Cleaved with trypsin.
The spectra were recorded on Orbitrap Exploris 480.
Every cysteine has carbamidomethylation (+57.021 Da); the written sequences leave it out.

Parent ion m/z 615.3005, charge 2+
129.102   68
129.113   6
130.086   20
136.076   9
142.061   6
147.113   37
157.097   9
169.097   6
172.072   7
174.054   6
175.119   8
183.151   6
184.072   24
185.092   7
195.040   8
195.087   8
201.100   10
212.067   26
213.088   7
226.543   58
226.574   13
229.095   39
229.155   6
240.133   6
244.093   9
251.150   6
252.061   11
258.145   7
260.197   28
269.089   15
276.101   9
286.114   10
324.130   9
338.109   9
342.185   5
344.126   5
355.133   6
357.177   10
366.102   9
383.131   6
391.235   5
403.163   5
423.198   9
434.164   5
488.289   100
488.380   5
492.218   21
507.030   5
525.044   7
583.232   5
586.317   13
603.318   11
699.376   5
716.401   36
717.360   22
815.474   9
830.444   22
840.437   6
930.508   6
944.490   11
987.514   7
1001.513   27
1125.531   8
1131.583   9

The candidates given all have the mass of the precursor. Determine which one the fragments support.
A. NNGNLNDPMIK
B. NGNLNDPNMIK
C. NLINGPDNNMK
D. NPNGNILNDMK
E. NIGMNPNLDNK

Answer: A
Matched ions (b and y): 11 for A, 7 for B, 1 for C, 1 for D and 2 for E.

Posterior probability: 0.99
Peaks accounted for: y1-H2O at 129.10 | y1-NH3 at 130.09 | y1 at 147.11 | internal-NG at 172.07 | internal-DP-CO at 185.09 | a2 at 201.10 | b2-NH3 at 212.07 | internal-DP at 213.09 | b2 at 229.10 | y2 at 260.20 | b3-NH3 at 269.09 | b3 at 286.11 | internal-PMI at 342.19 | internal-DPM at 344.13 | b4-NH3 at 383.13 | y3 at 391.24 | y4 at 488.29 | y5 at 603.32 | y6 at 717.36 | y7 at 830.44 | y8 at 944.49 | y9 at 1001.51